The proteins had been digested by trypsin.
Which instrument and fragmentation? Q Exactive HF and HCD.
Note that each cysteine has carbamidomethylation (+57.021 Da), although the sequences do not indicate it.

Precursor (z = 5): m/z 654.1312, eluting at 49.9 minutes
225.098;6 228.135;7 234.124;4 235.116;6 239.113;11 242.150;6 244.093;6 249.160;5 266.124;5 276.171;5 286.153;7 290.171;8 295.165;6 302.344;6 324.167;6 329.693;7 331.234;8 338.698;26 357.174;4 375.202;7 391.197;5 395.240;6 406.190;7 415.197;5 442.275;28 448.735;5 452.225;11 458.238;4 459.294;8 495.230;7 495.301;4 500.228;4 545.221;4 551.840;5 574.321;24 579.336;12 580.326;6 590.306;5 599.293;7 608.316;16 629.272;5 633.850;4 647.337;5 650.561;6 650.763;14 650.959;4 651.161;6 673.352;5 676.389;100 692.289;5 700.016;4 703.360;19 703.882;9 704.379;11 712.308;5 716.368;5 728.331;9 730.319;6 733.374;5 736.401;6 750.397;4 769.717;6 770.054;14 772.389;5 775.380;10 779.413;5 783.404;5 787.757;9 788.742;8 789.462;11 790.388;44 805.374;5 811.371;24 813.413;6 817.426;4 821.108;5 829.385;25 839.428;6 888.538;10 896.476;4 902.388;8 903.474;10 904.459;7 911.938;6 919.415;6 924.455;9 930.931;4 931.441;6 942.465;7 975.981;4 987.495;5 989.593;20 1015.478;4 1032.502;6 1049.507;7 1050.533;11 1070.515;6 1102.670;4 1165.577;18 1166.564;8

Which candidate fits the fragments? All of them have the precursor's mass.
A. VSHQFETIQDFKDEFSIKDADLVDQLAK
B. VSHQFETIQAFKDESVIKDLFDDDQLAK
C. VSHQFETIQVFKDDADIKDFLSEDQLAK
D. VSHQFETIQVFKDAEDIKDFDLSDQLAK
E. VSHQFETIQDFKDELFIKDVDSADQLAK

Select C (VSHQFETIQVFKDDADIKDFLSEDQLAK).

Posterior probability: 0.99
Ions assigned:
- 331.234: y_3
- 459.294: y_4
- 574.321: y_5
- 703.360: y_6
- 790.388: y_7
- 903.474: y_8
- 1050.533: y_9
- 1165.577: y_10
- 647.337: y_11 2+
- 703.882: y_12 2+
- 911.938: y_16 2+
- 975.981: y_17 2+
- 1049.507: y_18 2+
- 700.016: y_18 3+
- 813.413: y_21 3+
- 324.167: b_3
- 452.225: b_4
- 599.293: b_5
- 728.331: b_6
- 829.385: b_7
- 415.197: b_7 2+
- 942.465: b_8
- 1070.515: b_9
- 930.931: b_16 2+
- 987.495: b_17 2+
- 442.275: y_4-NH3
- 772.389: y_7-H2O
- 811.371: b_7-H2O
- 406.190: b_7-H2O 2+
- 924.455: b_8-H2O
- 357.174: int DQL
- 375.202: int QVF
- 391.197: int FKD
- 500.228: int SHQF
- 704.379: y_12 2+ M+1
- 931.441: b_16 2+ M+1
Likely co-fragmented peptide: HTQQIKPLSQADSDKILNFITVIPHGPIR (5+), giving b_2 239.113, b_4 495.230, y_5 579.336, b_5 608.316, y_6 676.389, y_8 888.538, y_9 989.593, y_10 1102.670